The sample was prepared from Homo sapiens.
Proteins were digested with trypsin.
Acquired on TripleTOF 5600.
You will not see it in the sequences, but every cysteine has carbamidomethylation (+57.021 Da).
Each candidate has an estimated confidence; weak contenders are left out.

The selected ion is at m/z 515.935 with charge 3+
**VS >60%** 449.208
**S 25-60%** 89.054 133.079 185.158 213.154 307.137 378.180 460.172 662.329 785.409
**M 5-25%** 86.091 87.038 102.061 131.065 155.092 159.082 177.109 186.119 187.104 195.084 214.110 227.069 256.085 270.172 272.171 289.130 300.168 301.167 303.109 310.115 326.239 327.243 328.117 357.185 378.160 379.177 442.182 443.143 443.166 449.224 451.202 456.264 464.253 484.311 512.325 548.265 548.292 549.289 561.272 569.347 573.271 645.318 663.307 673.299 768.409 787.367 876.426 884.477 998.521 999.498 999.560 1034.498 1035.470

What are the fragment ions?
378.180 → y3 +ACK
449.224 → y4 +A
548.292 → y5 +V
662.329 → y6 +N
876.426 → y8 +DV
1034.498 → y10 +GT
326.239 → b3 +LVI
512.325 → b4 +W
569.347 → b5 +G
785.409 → b7 +TD
884.477 → b8 +V
998.521 → b9 +N
456.264 → VIWG internal

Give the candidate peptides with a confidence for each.
  LVIWGTDVNVAACK | 99%

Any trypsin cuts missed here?
Count: 0.

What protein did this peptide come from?
DNA replication licensing factor MCM4 (MCM4, P33991), residues 150 to 163.

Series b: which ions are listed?
b3, b4, b5, b7, b8 and b9.

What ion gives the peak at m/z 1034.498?
The ion y10 gives the peak at m/z 1034.498; it corresponds to the last 10 residues (GTDVNVAACK), charge 1+.